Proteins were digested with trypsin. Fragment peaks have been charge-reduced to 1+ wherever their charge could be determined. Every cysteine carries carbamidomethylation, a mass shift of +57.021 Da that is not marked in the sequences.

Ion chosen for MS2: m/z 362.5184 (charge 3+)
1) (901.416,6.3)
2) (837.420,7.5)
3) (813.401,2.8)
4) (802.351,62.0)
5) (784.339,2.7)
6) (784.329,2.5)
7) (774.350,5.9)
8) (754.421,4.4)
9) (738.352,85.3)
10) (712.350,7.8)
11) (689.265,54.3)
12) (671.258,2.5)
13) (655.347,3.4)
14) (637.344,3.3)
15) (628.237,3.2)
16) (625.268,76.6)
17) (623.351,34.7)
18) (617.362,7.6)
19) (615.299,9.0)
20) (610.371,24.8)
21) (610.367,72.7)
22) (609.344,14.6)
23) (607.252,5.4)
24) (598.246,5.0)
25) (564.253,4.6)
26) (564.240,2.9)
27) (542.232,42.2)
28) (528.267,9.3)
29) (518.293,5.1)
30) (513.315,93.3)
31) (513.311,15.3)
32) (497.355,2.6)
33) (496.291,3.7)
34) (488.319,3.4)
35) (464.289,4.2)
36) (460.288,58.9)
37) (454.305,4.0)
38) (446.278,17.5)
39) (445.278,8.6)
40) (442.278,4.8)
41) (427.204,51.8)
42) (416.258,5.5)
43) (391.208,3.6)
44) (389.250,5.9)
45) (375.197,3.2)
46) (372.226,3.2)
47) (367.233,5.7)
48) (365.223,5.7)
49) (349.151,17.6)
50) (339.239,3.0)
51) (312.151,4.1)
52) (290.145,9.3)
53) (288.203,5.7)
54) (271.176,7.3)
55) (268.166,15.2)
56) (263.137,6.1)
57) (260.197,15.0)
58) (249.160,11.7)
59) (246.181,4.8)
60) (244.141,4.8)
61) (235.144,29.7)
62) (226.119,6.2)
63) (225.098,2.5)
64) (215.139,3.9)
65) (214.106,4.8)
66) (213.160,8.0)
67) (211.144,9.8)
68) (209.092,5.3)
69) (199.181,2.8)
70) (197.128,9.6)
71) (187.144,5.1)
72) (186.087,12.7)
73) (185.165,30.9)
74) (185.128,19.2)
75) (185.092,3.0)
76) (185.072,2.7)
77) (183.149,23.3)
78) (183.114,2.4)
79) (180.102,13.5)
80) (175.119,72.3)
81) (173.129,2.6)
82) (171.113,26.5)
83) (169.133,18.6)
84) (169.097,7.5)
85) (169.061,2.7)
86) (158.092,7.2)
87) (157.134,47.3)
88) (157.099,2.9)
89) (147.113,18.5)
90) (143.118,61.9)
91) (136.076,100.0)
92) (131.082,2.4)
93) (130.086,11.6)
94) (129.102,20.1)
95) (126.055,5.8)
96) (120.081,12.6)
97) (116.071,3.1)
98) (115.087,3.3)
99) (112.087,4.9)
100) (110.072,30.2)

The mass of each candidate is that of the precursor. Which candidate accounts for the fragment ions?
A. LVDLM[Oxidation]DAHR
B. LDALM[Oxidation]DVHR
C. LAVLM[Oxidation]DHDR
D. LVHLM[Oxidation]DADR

Option: C; peptide: LAVLM[Oxidation]DHDR.

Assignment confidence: 0.99
Marked peaks:
110.07 immonium H
112.09 immonium R-NH3
157.13 a_2+
158.09 y_1-NH3+
175.12 y_1+
185.13 b_2+
214.11 y_3++
290.15 y_2+
427.20 y_3+
542.23 y_4+
625.27 y_5-CH4SO+
671.26 y_5-H2O+
689.27 y_5+
738.35 y_6-CH4SO+
784.34 y_6-H2O+
802.35 y_6+
837.42 y_7-CH4SO+
901.42 y_7+